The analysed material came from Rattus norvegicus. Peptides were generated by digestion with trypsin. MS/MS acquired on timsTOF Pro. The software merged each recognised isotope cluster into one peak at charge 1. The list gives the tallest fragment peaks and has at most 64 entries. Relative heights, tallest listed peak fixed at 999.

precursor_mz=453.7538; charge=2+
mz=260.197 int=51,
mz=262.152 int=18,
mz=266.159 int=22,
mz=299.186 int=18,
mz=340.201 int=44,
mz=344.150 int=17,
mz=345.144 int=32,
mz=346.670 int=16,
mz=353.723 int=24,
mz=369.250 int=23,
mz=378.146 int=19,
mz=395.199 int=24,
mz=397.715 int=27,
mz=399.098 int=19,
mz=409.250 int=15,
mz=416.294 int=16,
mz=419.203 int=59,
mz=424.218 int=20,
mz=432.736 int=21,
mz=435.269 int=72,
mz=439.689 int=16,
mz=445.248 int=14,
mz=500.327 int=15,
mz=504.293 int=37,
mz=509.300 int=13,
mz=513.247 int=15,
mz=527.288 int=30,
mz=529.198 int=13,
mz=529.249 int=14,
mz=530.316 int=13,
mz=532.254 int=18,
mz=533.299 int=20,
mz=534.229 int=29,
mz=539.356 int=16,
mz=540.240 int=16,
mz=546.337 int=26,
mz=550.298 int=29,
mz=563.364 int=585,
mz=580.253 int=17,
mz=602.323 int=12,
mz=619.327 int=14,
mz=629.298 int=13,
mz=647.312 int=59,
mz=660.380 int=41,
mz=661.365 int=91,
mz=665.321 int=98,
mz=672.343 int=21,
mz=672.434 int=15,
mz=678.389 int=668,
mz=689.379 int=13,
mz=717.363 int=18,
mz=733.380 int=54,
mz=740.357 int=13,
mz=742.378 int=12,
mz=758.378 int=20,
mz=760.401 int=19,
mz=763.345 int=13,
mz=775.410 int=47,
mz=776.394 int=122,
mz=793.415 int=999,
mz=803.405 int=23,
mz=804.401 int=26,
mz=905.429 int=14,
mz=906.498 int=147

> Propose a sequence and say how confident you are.
LDDFRIK (prob. 0.99)

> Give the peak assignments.
260.197 -> y2, 344.150 -> b3, 416.294 -> y3, 419.203 -> int DFR, 445.248 -> precursor-NH3 2+, 534.229 -> int DDFR, 546.337 -> y4-NH3, 563.364 -> y4, 629.298 -> b5-H2O, 647.312 -> b5, 660.380 -> y5-H2O, 661.365 -> y5-NH3, 678.389 -> y5, 742.378 -> b6-H2O, 760.401 -> b6, 775.410 -> y6-H2O, 776.394 -> y6-NH3, 793.415 -> y6, 906.498 -> precursor

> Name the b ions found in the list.
b3, b5 and b6.

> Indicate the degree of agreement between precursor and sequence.
That is an error of -4.4 ppm, since the calculated m/z is 453.7558.